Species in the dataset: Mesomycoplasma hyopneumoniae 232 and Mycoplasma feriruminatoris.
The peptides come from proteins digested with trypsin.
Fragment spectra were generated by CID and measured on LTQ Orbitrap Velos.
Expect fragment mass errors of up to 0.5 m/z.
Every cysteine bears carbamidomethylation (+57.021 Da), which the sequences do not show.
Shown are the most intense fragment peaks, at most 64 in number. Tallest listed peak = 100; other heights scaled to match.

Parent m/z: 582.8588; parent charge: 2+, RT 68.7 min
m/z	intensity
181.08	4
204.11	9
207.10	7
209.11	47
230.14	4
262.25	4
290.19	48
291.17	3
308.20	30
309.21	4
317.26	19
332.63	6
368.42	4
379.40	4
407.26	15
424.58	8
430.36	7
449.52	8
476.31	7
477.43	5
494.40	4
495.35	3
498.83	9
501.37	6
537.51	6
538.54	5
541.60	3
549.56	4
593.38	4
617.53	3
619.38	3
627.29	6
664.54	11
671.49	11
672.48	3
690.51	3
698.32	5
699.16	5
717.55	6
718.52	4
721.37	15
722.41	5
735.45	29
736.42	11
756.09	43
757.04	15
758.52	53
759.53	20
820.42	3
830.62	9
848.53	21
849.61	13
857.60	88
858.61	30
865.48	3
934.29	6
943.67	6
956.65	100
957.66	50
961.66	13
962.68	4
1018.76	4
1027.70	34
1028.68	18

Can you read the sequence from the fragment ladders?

Since the precursor at m/z 582.8588 has charge 2+, its neutral mass is 1163.703 Da.

Reading the y ions from the C-terminus, with water plus a proton (19.018) as the start:
y2 204.11: +185.09 = tentatively A + N, or G + K/Q, order unknown
y3 317.26: +113.15 = L/I
y4 430.36: +113.10 = L/I
y5 501.37: +71.01 = A
y7 671.49: +170.12 = tentatively A + V, or G + L/I, order unknown
y8 758.52: +87.03 = S
y9 857.60: +99.08 = V
y10 956.65: +99.05 = V
y11 1027.70: +71.05 = A
MH+ exceeds the last y ion by 137.01, corresponding to H

b ladder (N-terminus first), start = proton (1.007):
b2 209.11: +208.10 = tentatively A + H, order unknown
b3 308.20: +99.09 = V
b4 407.26: +99.06 = V
b5 494.40: +87.14 = S
b6 593.38: +98.98 = V
b7 664.54: +71.16 = A
b8 735.45: +70.91 = A
b9 848.53: +113.08 = L/I
b10 961.66: +113.13 = L/I
b11 1018.76: +57.10 = G
Subtract the last b ion from the whole peptide (MH+, less water): 127.94 = K/Q

matched_peptide = HAVVSVAAILGK; calculated_mass = 1163.703 Da. The masses do not tell L from I or K from Q, so that choice is not read from the ladders.

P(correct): 0.99
Peaks accounted for: y2 +GK 204.11 | y3 +L 317.26 | y4 +I 430.36 | y5 +A 501.37 | y7 +VA 671.49 | y8 +S 758.52 | y9 +V 857.60 | y10 +V 956.65 | y11 +A 1027.70 | b2 +HA 209.11 | b3 +V 308.20 | b4 +V 407.26 | b5 +S 494.40 | b6 +V 593.38 | b7 +A 664.54 | b8 +A 735.45 | b9 +I 848.53 | b10 +L 961.66 | b11 +G 1018.76 | b3-18 290.19 | b5-18 476.31 | b8-18 717.55 | b9-18 830.62 | b10-18 943.67 | a2 181.08 | y7+i 672.48 | b8+i 736.42 | y8+i 759.53 | b9+i 849.61 | y9+i 858.61 | y10+i 957.66 | b10+i 962.68 | y11+i 1028.68